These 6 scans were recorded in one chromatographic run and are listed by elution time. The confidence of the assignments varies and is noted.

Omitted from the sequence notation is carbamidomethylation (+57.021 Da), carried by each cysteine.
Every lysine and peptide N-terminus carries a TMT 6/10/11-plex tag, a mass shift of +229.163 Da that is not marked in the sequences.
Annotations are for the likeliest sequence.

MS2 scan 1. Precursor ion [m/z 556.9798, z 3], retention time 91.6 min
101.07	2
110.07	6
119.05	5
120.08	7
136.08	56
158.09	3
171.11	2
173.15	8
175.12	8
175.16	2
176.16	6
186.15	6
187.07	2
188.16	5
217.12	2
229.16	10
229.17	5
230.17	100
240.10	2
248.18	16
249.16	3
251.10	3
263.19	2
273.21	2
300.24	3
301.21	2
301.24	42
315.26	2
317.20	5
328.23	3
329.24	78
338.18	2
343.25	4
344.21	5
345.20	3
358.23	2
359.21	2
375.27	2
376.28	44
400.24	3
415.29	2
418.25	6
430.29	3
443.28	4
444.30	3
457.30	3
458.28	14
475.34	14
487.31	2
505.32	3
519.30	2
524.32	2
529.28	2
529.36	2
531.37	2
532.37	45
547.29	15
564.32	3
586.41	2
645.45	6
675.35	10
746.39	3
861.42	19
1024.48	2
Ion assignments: 376.28 -> y1, 475.34 -> y2, 532.37 -> y3, 645.45 -> y4, 317.20 -> b1, 418.25 -> b2, 547.29 -> b3, 675.35 -> b4, 746.39 -> b5, 861.42 -> b6, 1024.48 -> b7, 400.24 -> b2-H2O, 529.28 -> b3-H2O, 519.30 -> a3, 101.07 -> immonium Q, 136.08 -> immonium Y, 230.17 -> whole tag
Candidate sequences:
#1 STEQADYIGVK - 99%
Elemental formula: C68[13C]8H123N15[15N]2O24
Precursor mass error: +2.4 ppm

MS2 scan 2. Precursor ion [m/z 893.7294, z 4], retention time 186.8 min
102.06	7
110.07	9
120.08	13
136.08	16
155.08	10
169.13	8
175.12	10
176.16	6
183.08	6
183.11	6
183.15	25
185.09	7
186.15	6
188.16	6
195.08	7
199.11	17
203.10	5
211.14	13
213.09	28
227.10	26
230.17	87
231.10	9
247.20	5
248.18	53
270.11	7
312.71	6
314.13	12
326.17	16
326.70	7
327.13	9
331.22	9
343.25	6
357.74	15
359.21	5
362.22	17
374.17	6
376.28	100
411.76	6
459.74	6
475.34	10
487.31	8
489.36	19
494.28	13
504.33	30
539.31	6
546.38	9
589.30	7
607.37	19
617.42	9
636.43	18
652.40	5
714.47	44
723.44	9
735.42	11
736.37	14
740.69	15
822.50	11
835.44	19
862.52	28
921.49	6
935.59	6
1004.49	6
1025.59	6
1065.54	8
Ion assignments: 376.28 -> y1, 504.33 -> y2, 617.42 -> y3, 714.47 -> y4, 357.74 -> y4 2+, 359.21 -> b1, 589.30 -> b3, 736.37 -> b4, 835.44 -> b5, 1065.54 -> b7, 487.31 -> y2-NH3, 331.22 -> a1, 102.06 -> immonium E, 120.08 -> immonium F, 136.08 -> immonium Y, 230.17 -> whole tag
Candidate sequences:
#1 EETFVTETEAQASEYKDPVSGVPLQK via the M+2 peak - 90%
Elemental formula: C150[13C]12H256N33[15N]3O53

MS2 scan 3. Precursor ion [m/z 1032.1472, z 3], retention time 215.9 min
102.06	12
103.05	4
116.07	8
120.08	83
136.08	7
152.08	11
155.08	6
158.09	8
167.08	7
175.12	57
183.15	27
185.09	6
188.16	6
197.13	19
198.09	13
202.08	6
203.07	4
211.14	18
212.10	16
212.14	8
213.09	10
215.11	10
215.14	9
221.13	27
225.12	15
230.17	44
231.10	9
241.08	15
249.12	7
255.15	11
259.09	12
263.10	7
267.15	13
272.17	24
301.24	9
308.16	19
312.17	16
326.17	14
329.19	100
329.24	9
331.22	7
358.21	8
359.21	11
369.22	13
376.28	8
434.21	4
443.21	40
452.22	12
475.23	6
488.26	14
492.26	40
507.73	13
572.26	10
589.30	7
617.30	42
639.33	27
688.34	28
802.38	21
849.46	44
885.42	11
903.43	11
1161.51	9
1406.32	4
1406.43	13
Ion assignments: 175.12 -> y1, 272.17 -> y2, 329.19 -> y3, 492.26 -> y4, 639.33 -> y5, 849.46 -> y7, 359.21 -> b1, 488.26 -> b2, 617.30 -> b3, 688.34 -> b4, 802.38 -> b5, 903.43 -> b6, 1161.51 -> b8, 158.09 -> y1-NH3, 255.15 -> y2-NH3, 312.17 -> y3-NH3, 475.23 -> y4-NH3, 885.42 -> b6-H2O, 331.22 -> a1, 589.30 -> a3, 155.08 -> internal-GP, 183.15 -> internal-PL-CO, 185.09 -> internal-DP-CO, 197.13 -> internal-IT-H2O, 202.08 -> internal-SN, 203.07 -> internal-DS, 211.14 -> internal-PL, 213.09 -> internal-DP, 215.14 -> internal-IT, 221.13 -> internal-TF-CO, 231.10 -> internal-TE, 241.08 -> internal-EE-H2O, 249.12 -> internal-TF, 259.09 -> internal-EE, 263.10 -> internal-FD, 326.17 -> internal-DPL, 358.21 -> internal-PLF, 102.06 -> immonium E, 120.08 -> immonium F, 136.08 -> immonium Y, 230.17 -> whole tag
Candidate sequences:
#1 EEEANTEEITFFDSNSGDPLFYGPR via the M+1 peak - 99%
Elemental formula: C134[13C]4H198N31[15N]O49

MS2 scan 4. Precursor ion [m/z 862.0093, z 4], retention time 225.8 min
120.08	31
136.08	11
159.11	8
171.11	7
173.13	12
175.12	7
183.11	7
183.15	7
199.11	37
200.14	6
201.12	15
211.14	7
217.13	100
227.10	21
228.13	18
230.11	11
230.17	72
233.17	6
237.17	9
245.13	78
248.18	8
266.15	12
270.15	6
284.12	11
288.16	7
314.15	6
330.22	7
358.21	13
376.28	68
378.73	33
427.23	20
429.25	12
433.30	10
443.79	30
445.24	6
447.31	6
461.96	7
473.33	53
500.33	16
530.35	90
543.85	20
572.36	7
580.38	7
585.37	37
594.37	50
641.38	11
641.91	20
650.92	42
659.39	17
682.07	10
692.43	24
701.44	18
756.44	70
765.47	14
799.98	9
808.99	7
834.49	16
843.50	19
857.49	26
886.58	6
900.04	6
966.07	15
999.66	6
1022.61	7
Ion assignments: 376.28 -> y1, 473.33 -> y2, 237.17 -> y2 2+, 530.35 -> y3, 659.39 -> y4, 756.44 -> y5, 378.73 -> y5 2+, 857.49 -> y6, 429.25 -> y6 2+, 886.58 -> b4, 443.79 -> b4 2+, 999.66 -> b5, 500.33 -> b5 2+, 543.85 -> b6 2+, 594.37 -> b7 2+, 650.92 -> b8 2+, 701.44 -> b9 2+, 765.47 -> b10 2+, 808.99 -> b11 2+, 966.07 -> b14 2+, 1022.61 -> b15 2+, 641.38 -> y4-H2O, 585.37 -> b7-H2O 2+, 641.91 -> b8-H2O 2+, 692.43 -> b9-H2O 2+, 799.98 -> b11-H2O 2+, 843.50 -> b12-H2O 2+, 900.04 -> b13-H2O 2+, 171.11 -> internal-TP-CO, 173.13 -> internal-LS-CO, 183.11 -> internal-LS-H2O, 183.15 -> internal-LP-CO, 199.11 -> internal-TP, 200.14 -> internal-IN-CO, 201.12 -> internal-LS, 211.14 -> internal-LP, 217.13 -> internal-PF-CO, 227.10 -> internal-PE, 228.13 -> internal-IN, 230.11 -> internal-TQ, 245.13 -> internal-PF, 270.15 -> internal-SSI-H2O, 284.12 -> internal-PEG, 288.16 -> internal-SSI, 358.21 -> internal-LPF, 445.24 -> internal-PFIS, 120.08 -> immonium F, 230.17 -> whole tag
Candidate sequences:
#1 AKVELSTLTQSSINLPFISVTPEGPK via the M+1 peak - 99%
Elemental formula: C148[13C]12H266N33[15N]3O46
Protein's organism: Emiliania huxleyi

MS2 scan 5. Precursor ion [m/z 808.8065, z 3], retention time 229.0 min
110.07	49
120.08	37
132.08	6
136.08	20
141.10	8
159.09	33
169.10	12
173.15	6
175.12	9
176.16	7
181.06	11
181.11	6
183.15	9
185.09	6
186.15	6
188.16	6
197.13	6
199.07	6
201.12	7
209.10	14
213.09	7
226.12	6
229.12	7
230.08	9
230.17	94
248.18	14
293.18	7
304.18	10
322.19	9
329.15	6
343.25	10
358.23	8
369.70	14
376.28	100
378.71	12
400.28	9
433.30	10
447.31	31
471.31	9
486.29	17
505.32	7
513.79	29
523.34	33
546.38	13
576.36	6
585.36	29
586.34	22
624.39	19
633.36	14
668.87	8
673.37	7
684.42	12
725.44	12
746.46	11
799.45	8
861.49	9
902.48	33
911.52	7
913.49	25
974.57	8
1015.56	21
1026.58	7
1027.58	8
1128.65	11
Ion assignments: 376.28 -> y1, 447.31 -> y2, 546.38 -> y3, 746.46 -> y5, 861.49 -> y6, 974.57 -> y7, 400.28 -> b2, 471.31 -> b3, 586.34 -> b4, 673.37 -> b5, 902.48 -> b7, 1015.56 -> b8, 1128.65 -> b9, 633.36 -> b10 2+, 668.87 -> b11 2+, 322.19 -> internal-IHA, 110.07 -> immonium H, 230.17 -> whole tag
Candidate sequences:
#1 GLADSTQIIHALIDAEVAK via the M+1 peak - 99%
Elemental formula: C102[13C]8H185N25[15N]2O33

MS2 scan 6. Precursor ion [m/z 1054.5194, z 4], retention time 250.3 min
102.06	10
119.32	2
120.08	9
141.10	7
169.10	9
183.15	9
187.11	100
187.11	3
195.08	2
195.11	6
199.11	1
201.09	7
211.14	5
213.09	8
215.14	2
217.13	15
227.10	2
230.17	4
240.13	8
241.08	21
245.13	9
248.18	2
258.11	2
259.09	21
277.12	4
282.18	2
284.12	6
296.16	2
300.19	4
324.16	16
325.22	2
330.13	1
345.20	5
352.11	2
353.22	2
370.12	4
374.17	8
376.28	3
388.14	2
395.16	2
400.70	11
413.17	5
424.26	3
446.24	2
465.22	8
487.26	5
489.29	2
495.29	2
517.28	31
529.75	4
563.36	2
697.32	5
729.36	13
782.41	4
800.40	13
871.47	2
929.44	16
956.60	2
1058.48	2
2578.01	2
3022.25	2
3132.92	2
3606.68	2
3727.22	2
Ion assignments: 187.11 -> y2, 300.19 -> y3, 345.20 -> b1, 446.24 -> b2, 517.28 -> b3, 729.36 -> b5, 800.40 -> b6, 929.44 -> b7, 1058.48 -> b8, 169.10 -> y2-H2O, 282.18 -> y3-H2O, 489.29 -> a3, 183.15 -> internal-LP-CO, 195.11 -> internal-PP, 199.11 -> internal-EP-CO, 201.09 -> internal-AE, 211.14 -> internal-LP, 213.09 -> internal-PD, 217.13 -> internal-PF-CO, 227.10 -> internal-EP, 240.13 -> internal-PAA, 241.08 -> internal-EE-H2O, 245.13 -> internal-PF, 258.11 -> internal-EGA, 259.09 -> internal-EE, 277.12 -> internal-FE, 284.12 -> internal-APD, 324.16 -> internal-PPE, 330.13 -> internal-AEE, 353.22 -> internal-LPAA, 370.12 -> internal-EEE-H2O, 374.17 -> internal-EPF, 388.14 -> internal-EEE, 413.17 -> internal-PDAE, 424.26 -> internal-PAALA, 487.26 -> internal-PFEL, 495.29 -> internal-PAALAA, 563.36 -> internal-PLPAAL, 697.32 -> internal-PPEPFE, 102.06 -> immonium E, 120.08 -> immonium F, 230.17 -> whole tag
Candidate sequences:
#1 DTAPDAEEELLPLPAALAAASEGAEEEEPAPPEPFELPA via the M+2 peak - 60%
#2 other - 40%

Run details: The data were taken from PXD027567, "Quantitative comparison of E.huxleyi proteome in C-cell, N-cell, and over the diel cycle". Species of origin: Emiliania huxleyi. Cells sonicated in SDS buffer, FASP/on-filter tryptic digest, TMT labelling, C18 desalting; nanoLC (EASY-nLC 1000, C18, 4 h gradient) on Q Exactive HF. Digestion enzyme: trypsin. Acquisition: HCD on Q Exactive HF.